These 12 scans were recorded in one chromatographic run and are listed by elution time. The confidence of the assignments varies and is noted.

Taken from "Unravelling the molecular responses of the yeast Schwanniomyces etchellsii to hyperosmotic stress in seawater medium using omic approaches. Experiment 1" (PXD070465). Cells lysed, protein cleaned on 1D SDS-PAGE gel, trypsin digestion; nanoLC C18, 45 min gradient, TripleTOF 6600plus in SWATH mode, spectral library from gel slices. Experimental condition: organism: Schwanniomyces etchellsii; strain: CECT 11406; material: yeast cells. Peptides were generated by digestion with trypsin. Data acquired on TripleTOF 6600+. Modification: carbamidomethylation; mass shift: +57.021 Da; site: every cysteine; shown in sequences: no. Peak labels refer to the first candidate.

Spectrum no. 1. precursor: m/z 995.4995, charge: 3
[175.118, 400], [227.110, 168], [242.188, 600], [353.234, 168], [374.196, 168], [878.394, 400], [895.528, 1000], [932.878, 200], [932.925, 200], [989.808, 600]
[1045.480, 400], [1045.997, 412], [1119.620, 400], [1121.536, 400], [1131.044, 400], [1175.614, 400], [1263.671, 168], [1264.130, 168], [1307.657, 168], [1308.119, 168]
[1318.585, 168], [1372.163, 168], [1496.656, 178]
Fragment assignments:
175.12: y1
1318.59: y12
1045.48: y19++
1372.16: y26++
242.19: b2
895.53: b9
1264.13: b24++
1121.54: y21-H2O++
989.81: precursor-NH3+++
Interpretation: LKEPTGVGLPPNGYDKGENTYQAPPADR
Certainty: 0.60
Runners-up: something unlisted (0.40)

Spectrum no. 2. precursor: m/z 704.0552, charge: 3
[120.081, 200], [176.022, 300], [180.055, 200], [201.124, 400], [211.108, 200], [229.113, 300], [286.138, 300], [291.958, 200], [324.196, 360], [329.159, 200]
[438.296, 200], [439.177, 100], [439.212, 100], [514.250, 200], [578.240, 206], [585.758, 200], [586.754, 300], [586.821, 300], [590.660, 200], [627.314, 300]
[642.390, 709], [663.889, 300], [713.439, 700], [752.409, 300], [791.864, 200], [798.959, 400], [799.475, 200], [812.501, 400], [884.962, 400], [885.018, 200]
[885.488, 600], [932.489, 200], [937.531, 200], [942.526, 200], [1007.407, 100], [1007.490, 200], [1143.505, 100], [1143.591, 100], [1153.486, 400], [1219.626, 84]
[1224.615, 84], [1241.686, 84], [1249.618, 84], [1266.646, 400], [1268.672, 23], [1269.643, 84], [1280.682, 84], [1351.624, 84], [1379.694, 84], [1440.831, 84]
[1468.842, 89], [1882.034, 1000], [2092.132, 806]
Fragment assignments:
642.39: y5
713.44: y6
812.50: y7
1440.83: y13
798.96: y15++
1882.03: y18
514.25: b5
211.11: b2-H2O
324.20: b3-H2O
1379.69: b14-H2O
201.12: a2
286.14: internal-LGD
Interpretation: EVLGDGVDQKGSLVAPEKLR
Certainty: 0.90
Runners-up: none
Matched intensity: 35%
Residues whose order the peaks leave open: E1-V2, L3-D5, G6-V7, D8-L13, P16-R20

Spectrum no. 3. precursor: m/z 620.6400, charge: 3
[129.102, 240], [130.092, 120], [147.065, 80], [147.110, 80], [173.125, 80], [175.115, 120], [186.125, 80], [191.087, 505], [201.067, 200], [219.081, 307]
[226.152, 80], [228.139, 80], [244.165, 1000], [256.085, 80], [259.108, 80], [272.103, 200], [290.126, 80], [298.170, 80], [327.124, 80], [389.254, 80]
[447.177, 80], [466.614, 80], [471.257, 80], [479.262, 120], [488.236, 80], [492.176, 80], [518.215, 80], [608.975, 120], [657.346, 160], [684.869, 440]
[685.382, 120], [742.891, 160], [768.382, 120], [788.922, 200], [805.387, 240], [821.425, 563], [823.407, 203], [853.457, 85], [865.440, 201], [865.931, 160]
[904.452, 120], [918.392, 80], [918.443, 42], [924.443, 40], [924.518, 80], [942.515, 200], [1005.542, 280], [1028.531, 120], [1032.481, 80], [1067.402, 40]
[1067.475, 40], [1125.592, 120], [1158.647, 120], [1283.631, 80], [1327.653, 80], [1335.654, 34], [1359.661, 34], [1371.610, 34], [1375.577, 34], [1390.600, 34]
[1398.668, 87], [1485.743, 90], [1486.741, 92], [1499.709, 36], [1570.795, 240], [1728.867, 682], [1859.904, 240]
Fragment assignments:
244.17: y2
488.24: y4
942.52: y8
684.87: y12++
1570.80: y14
821.43: y15++
1728.87: y16
219.08: b2
492.18: b5
918.39: b9
129.10: y1-H2O
201.07: b2-H2O
191.09: a2
1859.90: precursor
Interpretation: MSASDPNSKIDLLEDPK
Certainty: 0.90
Runners-up: none
Matched intensity: 48%
Residues whose order the peaks leave open: S4-D5, P6-K9, I10-L13, E14-D15, P16-K17

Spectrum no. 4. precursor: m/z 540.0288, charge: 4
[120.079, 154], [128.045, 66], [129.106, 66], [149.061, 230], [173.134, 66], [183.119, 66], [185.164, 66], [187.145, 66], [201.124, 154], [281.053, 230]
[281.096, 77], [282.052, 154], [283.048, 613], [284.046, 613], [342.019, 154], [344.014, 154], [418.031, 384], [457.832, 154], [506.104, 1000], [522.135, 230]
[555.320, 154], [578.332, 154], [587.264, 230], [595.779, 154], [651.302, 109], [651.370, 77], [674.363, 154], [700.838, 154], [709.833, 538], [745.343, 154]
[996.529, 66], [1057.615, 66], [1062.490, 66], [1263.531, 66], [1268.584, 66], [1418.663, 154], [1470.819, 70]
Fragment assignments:
674.36: y5
1062.49: y9
595.78: y10++
1418.66: y12
709.83: y12++
745.34: y13++
555.32: b5
587.26: y10-NH3++
700.84: y12-H2O++
651.37: b6-NH3
185.16: a2
Interpretation: VIEVNLADLQGSEDHAYRK
Certainty: 0.90
Runners-up: none
Matched intensity: 27%
Residues whose order the peaks leave open: V1-N5, D8-L9, G11-D14, H15-K19

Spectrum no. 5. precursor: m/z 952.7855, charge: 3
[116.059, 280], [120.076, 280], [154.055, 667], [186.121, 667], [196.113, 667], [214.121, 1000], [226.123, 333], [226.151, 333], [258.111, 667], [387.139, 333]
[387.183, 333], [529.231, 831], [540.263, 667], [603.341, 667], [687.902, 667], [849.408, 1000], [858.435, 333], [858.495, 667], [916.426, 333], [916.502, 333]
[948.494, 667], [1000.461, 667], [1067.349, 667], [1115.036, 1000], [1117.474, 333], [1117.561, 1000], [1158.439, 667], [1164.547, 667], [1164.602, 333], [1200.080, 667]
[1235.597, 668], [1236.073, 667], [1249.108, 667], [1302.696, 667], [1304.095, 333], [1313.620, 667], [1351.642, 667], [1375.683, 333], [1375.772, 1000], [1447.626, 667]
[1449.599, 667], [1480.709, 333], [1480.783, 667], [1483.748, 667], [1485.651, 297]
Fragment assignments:
1483.75: y13
1115.04: y20++
1164.55: y21++
1200.08: y22++
1235.60: y23++
258.11: b3
529.23: b6
Interpretation: DAAEAAVSDEELATPKPEWGDDIPTTK
Certainty: 0.60
Runners-up: something unlisted (0.40)

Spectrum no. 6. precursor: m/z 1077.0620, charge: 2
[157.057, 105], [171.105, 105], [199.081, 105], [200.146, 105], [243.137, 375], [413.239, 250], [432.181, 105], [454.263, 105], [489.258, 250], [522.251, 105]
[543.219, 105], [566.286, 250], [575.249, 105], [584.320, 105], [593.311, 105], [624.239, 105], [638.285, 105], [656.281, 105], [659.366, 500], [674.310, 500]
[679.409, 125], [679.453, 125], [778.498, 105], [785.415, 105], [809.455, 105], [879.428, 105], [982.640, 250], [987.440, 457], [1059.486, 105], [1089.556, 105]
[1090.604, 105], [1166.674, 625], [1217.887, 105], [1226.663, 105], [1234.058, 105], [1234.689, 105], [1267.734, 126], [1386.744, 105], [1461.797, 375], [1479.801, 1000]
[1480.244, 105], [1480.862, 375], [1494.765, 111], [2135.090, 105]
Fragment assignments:
489.26: y4
659.37: y6
1166.67: y11
1267.73: y12
1479.80: y14
413.24: b4
674.31: b6
987.44: b9
1494.77: b14
1461.80: y14-H2O
Interpretation: AVLECTPDTPSPLIAVVENK
Certainty: 0.90
Runners-up: none
Matched intensity: 49%
Residues whose order the peaks leave open: A1-E4, C5-T6, P7-D8, P10-I14, A15-V16, V17-K20

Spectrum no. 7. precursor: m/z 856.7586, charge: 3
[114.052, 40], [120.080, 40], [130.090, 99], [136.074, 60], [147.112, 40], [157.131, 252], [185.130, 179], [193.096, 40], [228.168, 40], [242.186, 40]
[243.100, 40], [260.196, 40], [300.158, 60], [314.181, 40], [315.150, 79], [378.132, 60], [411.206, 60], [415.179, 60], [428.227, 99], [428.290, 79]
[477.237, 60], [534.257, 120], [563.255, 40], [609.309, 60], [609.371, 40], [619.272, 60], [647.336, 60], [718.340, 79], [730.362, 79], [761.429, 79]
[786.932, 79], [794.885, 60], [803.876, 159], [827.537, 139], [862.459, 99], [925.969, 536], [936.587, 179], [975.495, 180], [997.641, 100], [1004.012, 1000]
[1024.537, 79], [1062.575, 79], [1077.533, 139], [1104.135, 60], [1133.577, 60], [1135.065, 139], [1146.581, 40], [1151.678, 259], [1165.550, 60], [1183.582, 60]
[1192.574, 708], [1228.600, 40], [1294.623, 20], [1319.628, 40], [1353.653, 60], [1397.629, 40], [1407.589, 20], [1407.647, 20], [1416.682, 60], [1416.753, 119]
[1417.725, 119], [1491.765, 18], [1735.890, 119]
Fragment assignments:
609.31: y11++
786.93: y14++
1735.89: y15
925.97: y16++
975.50: y17++
1004.01: y18++
1077.53: y19++
1135.07: y20++
1192.57: y21++
185.13: b2
300.16: b3
415.18: b4
619.27: b6
718.34: b7
1183.58: y21-H2O++
157.13: a2
378.13: internal-DDF
120.08: imm(F)
136.07: imm(Y)
Interpretation: ALDDFGVDYIELTSPVASEQSRR
Certainty: 0.90
Runners-up: none
Matched intensity: 55%
Residues whose order the peaks leave open: A1-L2, I10-L12, T13-R23

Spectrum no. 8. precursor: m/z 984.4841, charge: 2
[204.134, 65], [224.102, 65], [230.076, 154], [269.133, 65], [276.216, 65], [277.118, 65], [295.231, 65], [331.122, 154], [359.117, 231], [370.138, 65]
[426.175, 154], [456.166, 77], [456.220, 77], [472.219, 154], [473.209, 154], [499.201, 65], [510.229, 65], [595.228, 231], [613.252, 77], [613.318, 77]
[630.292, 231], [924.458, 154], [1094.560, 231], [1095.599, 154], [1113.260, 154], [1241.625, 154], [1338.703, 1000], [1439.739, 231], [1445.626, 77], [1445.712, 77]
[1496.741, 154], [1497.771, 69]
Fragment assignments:
924.46: y8
1094.56: y10
1241.63: y11
1338.70: y12
1439.74: y13
1496.74: y14
230.08: b2
359.12: b3
613.25: b6-NH3
331.12: a3
Interpretation: NDELGTPFGITIDFDSVK
Certainty: 0.90
Runners-up: none
Matched intensity: 53%
Residues whose order the peaks leave open: N1-D2, G9-I10, T11-K18

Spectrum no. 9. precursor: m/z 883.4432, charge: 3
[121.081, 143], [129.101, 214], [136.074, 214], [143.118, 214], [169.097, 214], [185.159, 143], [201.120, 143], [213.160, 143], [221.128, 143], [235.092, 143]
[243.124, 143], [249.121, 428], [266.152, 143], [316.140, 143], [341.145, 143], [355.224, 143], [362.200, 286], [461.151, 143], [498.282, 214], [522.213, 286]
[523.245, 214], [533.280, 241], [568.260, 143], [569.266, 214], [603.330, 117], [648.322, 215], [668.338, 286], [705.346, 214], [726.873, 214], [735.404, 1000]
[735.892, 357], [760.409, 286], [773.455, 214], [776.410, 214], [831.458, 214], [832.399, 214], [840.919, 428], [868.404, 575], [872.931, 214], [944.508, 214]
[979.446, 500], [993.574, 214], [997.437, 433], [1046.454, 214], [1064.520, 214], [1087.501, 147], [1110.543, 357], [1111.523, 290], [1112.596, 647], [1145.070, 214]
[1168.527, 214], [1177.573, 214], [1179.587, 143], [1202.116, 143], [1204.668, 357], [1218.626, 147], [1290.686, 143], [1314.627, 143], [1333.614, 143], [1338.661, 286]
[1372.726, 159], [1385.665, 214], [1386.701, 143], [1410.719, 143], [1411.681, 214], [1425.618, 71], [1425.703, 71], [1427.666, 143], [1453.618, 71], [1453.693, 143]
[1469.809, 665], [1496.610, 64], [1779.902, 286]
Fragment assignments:
648.32: y6
705.35: y7
868.40: y8
997.44: y9
1110.54: y10
1338.66: y12
1453.69: y13
872.93: y15++
1087.50: y19++
249.12: b2
362.20: b3
773.46: b7
1425.70: b12
129.10: y1-H2O
979.45: y9-H2O
221.13: a2
136.07: imm(Y)
Interpretation: TFILAQVMKYDDLIEYGDEASVK
Certainty: 0.99
Runners-up: none
Matched intensity: 27%
Residues whose order the peaks leave open: T1-F2, A5-V7, K9-Y10, D18-K23

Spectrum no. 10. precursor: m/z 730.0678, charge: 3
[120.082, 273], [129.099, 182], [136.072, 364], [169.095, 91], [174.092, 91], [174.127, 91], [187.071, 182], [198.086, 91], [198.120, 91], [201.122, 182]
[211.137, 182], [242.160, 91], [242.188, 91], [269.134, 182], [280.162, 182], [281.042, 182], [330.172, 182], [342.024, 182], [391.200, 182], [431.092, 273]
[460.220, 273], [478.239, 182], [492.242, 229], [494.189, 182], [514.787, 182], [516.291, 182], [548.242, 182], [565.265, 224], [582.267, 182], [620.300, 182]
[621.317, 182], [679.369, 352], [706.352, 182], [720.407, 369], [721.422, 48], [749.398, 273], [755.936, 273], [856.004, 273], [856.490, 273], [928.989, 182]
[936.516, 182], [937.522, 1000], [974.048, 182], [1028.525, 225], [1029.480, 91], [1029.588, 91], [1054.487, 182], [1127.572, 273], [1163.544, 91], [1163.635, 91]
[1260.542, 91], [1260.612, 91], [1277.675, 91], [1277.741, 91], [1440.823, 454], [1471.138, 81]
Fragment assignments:
720.41: y13++
755.94: y14++
937.52: y17++
187.07: b2
478.24: b4
565.27: b5
1260.61: b12
928.99: b17++
460.22: b4-H2O
548.24: b5-NH3
Interpretation: ADKYSLAPVADELEKLLGQK
Certainty: 0.90
Runners-up: none
Matched intensity: 27%
Residues whose order the peaks leave open: A1-D2, P8-E12, L13-L17, G18-K20

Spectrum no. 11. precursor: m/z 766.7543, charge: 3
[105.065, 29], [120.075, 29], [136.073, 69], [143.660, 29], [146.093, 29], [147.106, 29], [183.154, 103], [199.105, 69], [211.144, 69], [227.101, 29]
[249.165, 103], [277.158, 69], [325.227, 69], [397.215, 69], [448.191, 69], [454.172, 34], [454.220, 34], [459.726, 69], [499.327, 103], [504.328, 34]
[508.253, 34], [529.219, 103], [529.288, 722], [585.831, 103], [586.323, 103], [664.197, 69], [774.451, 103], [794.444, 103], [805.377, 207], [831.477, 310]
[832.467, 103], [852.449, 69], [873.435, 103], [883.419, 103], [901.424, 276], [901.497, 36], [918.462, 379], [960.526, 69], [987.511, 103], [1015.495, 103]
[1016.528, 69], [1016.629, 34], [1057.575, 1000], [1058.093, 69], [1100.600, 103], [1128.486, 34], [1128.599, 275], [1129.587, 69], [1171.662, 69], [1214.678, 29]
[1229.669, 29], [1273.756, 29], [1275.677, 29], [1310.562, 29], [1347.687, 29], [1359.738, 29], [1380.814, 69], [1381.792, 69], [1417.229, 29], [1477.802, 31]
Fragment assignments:
774.45: y6
831.48: y7
960.53: y8
1057.58: y9
529.29: y9++
585.83: y10++
1380.81: y12
277.16: b2
805.38: b7
918.46: b8
1015.50: b9
1128.60: b10
901.42: b8-NH3
1100.60: a10
211.14: internal-IP
Interpretation: YILNDEGIPILPEGMLELIR
Certainty: 0.90
Runners-up: none
Matched intensity: 60%
Residues whose order the peaks leave open: Y1-I2, L3-G7, M15-R20

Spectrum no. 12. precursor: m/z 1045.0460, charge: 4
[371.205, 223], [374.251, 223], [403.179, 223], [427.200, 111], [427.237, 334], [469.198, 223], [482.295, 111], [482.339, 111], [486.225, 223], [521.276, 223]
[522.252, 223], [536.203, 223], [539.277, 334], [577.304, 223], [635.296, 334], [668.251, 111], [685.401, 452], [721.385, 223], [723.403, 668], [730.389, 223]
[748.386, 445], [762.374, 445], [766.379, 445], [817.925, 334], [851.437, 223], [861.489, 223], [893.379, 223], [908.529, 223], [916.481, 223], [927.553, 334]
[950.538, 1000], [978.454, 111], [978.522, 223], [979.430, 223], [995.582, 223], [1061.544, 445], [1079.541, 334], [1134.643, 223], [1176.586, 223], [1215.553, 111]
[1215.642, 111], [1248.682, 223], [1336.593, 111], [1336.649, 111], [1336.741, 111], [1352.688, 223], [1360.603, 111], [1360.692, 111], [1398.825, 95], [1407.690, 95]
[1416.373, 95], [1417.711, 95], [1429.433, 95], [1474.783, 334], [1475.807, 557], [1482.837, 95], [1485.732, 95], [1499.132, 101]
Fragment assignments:
723.40: y6
950.54: y9
1134.64: y11
1248.68: y12
1474.78: y14
817.93: y15++
522.25: b5
766.38: b7
1079.54: b10
1176.59: b11
1360.69: b13
635.30: b6-H2O
1061.54: b10-H2O
539.28: internal-PAIQE
Interpretation: VTYASMLLAEPAIQEPVFLVEIQCPENAIGGIYSVLNK
Certainty: 0.90
Runners-up: none
Matched intensity: 37%
Residues whose order the peaks leave open: V1-S5, M6-L7, L8-E10, A12-I13, Q14-Q23, P25-E26, A28-I29, G30-I32, Y33-K38